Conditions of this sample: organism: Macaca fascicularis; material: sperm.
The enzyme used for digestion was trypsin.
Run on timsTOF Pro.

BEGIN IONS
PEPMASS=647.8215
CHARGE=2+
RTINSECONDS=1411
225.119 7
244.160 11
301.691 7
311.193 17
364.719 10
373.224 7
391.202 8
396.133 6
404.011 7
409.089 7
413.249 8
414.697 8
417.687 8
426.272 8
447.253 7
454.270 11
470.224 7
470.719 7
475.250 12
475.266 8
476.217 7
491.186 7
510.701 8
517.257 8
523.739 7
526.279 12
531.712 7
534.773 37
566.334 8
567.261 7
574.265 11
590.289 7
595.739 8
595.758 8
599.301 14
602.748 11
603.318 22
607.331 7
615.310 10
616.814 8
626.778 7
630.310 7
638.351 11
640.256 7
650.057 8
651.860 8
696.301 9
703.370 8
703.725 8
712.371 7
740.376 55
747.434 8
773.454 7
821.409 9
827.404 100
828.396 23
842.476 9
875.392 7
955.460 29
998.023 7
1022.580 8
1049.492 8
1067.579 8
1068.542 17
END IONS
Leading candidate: PELQSHQASAAR (prob. 0.99)
Mods: none
Formula: C53H87N19O19
Share of listed intensity explained: 39%
Bonds covered: 8 of 11
Precursor neutral mass: 1293.628 Da
Specificity: one end was not made by the enzyme
What each peak is: y5+ 475.266, y10++ 534.773, y11-H2O++ 590.289, y11++ 599.301, y6+ 603.318, y7+ 740.376, y8+ 827.404, y9+ 955.460, b10+ 1049.492, y10+ 1068.542